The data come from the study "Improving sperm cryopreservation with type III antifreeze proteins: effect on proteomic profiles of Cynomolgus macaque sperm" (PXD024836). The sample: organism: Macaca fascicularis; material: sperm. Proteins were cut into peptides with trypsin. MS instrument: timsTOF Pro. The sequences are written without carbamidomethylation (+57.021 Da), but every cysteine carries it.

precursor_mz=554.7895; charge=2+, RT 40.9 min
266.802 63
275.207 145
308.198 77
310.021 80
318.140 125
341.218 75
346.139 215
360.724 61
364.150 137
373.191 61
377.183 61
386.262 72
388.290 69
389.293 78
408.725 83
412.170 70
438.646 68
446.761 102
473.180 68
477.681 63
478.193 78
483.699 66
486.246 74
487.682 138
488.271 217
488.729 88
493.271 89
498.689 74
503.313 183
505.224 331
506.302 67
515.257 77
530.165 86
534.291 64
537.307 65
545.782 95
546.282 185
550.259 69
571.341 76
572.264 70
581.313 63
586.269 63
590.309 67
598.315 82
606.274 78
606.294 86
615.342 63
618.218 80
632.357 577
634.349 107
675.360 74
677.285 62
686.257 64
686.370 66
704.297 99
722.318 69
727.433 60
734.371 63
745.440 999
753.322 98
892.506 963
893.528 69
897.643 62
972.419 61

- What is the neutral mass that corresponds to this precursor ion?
  The m/z less the proton mass (1.00728), all multiplied by 2, is 1107.564 Da.

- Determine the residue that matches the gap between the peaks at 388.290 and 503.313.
  Between the peaks lies a gap of 115.023, matching aspartate (D), for which the residue mass is 115.027.

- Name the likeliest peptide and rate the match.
  DTFLEDIKK [0.99]

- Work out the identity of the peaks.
  275.21 -> y2, 388.29 -> y3, 503.31 -> y4, 632.36 -> y5, 745.44 -> y6, 892.51 -> y7, 446.76 -> y7^2+, 364.15 -> b3, 606.27 -> b5, 615.34 -> y5-NH3, 727.43 -> y6-H2O, 488.27 -> y8-H2O^2+, 346.14 -> b3-H2O, 545.78 -> prec-H2O^2+, 546.28 -> prec-NH3^2+, 505.22 -> FLED internal